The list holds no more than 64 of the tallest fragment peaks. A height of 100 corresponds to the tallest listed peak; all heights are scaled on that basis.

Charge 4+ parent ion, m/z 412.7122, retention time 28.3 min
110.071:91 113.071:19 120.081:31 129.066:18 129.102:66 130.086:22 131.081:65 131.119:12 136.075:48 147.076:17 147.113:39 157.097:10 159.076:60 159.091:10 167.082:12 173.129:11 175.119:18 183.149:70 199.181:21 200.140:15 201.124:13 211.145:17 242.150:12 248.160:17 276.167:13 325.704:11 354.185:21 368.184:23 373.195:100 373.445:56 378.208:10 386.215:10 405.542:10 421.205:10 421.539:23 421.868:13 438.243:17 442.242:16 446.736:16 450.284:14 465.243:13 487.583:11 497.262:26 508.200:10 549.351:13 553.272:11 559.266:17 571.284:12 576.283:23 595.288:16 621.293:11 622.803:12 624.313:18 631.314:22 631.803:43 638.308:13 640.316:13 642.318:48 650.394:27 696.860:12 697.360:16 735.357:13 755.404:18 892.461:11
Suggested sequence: ASPLQC[Carbamidomethyl]VHIAEGHTK (99%)
Theoretical neutral mass: 1646.8199 Da; Error: -0.1 ppm; Bond coverage: 11 of 14; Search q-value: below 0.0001; Protein's organism: Mus musculus; Order taken from the database: A1-S2, C6-V7, G12-H13
What each peak is: 110.071: Imm-H; 129.102: y1-H2O; 130.086: y1-NH3; 131.081: a2; 147.113: y1; 159.076: b2; 183.149: int. PL-CO; 211.145: int. PL; 242.150: int. LQ; 248.160: y2; 373.195: y13^4+; 373.445: y13^4+ M+1; 378.208: y7^2+; 442.242: y4; 446.736: y8^2+; 553.272: y5-H2O; 571.284: y5; 576.283: y10^2+; 595.288: b11-NH3^2+; 624.313: y6-H2O; 631.314: y11-H2O^2+; 631.803: y11-NH3^2+; 640.316: y11^2+; 642.318: y6; 696.860: y12^2+; 697.360: y12^2+ M+1; 735.357: int. PLQC[Carbamidomethyl]VH; 755.404: y7; 892.461: y8

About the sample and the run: The study's record names Homo sapiens and Mus musculus. Sample details: strain: C57BL/6; material: cerebellum; genotype: wild type; extract: whole tissue lysate (8 M urea); method: Orbitrap Exploris 480. Cleavage enzyme: trypsin. Acquired with HCD fragmentation.